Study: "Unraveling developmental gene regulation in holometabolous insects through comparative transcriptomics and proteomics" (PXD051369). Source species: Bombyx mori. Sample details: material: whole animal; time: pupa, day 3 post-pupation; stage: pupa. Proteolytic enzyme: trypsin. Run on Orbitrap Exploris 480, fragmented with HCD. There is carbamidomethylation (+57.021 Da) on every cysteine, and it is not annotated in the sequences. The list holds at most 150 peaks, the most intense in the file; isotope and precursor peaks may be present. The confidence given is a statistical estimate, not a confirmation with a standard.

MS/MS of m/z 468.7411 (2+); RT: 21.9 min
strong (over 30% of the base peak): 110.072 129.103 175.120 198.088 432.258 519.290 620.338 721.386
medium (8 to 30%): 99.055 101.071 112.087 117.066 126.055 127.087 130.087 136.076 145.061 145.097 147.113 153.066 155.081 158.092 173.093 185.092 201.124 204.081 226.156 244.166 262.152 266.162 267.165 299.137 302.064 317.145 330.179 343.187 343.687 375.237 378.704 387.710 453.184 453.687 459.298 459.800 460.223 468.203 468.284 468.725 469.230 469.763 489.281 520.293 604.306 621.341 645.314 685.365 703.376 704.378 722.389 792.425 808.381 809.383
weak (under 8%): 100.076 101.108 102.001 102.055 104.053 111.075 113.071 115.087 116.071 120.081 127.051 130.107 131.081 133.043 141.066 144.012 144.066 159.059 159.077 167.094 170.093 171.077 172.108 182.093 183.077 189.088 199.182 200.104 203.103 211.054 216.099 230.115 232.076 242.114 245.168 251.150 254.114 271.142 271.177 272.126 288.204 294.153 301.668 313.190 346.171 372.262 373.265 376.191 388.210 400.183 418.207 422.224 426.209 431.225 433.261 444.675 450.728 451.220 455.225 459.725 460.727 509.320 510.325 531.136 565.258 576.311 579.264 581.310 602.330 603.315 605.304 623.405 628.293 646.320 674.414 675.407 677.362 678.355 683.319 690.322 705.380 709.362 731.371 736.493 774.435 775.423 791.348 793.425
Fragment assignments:
620.338,y6+
519.290,y5+
721.386,y7+
175.120,y1+
198.088,b3-H2O+
432.258,y4+
621.341,y6+ isotope
145.061,b2+
792.425,y8+
722.389,y7+ isotope
520.293,y5+ isotope
117.066,a2+
375.237,y3+
703.376,y7-H2O+
158.092,y1-NH3+
317.145,b4+
387.710,y8-H2O++
112.087,imm. R-NH3
299.137,b4-H2O+
793.425,y8+ isotope
602.330,y6-H2O+
288.204,y2+
400.183,b5-H2O+
433.261,y4+ isotope
216.099,b3+
603.315,y6-NH3+
431.225,y9-H2O++
388.210,y8-H2O++ isotope
127.051,b2-H2O+
271.177,y2-NH3+
301.668,y6-H2O++
Interpretation: GSATTSGSLR
Posterior probability: 0.99
Calculated monoisotopic mass: 935.4672 Da
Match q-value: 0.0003
Measured neutral mass: 935.468 Da